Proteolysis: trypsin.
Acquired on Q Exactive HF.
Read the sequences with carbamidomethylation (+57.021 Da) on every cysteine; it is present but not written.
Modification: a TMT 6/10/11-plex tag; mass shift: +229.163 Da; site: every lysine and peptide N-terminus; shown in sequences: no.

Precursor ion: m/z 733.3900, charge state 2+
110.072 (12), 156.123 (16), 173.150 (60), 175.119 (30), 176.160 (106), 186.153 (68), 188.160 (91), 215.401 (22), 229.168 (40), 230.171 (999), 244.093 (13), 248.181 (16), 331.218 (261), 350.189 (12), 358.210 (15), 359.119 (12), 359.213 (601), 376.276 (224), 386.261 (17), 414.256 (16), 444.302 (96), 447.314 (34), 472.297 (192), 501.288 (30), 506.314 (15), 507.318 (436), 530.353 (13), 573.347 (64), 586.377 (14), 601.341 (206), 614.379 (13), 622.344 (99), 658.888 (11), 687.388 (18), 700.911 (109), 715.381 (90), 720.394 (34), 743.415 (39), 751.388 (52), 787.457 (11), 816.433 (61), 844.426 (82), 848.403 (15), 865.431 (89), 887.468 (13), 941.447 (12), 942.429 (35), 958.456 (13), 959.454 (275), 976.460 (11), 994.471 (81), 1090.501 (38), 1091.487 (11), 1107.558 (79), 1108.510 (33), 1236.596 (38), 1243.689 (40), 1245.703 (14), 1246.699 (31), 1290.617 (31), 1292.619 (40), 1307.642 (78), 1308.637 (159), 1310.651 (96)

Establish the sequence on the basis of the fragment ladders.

The precursor, m/z 733.3900 with charge state 2+, has neutral mass 1464.765 Da.

y fragments, read from the C-terminus, starting with one water and one proton (19.018):
y1 376.276: +357.258 = K(+229.16)
y2 507.318: +131.042 = M
y3 622.344: +115.026 = D
y4 751.388: +129.044 = E
y5 865.431: +114.043 = N
y6 994.471: +129.040 = E
y7 1107.558: +113.087 = L/I
Beyond the last y ion, up to the whole peptide (MH+): 358.21 = E with the terminal +229.16

From a start of one proton (1.007), the b ions read from the N-terminal end:
b1 359.213: +358.206 = E with the terminal +229.16
b2 472.297: +113.084 = L/I
b3 601.341: +129.044 = E
b4 715.381: +114.040 = N
b5 844.426: +129.045 = E
b6 959.454: +115.028 = D
b7 1090.501: +131.047 = M
Delta mass, final b ion to full peptide (MH+ minus water): 357.26 = K(+229.16)

EIENEDMK is the matched peptide, and its calculated mass is 1464.754 Da. The masses do not tell L from I, so that choice is not read from the ladders.

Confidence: confident
Labelled peaks: 376.276 = y(1) | 507.318 = y(2) | 622.344 = y(3) | 751.388 = y(4) | 865.431 = y(5) | 994.471 = y(6) | 1107.558 = y(7) | 359.213 = b(1) | 472.297 = b(2) | 601.341 = b(3) | 715.381 = b(4) | 844.426 = b(5) | 959.454 = b(6) | 1090.501 = b(7) | 848.403 = y(5)-NH3 | 976.460 = y(6)-H2O | 941.447 = b(6)-H2O | 942.429 = b(6)-NH3 | 331.218 = a(1) | 444.302 = a(2) | 573.347 = a(3) | 687.388 = a(4) | 816.433 = a(5) | 244.093 = int. EN | 359.119 = int. NED | 230.171 = intact tag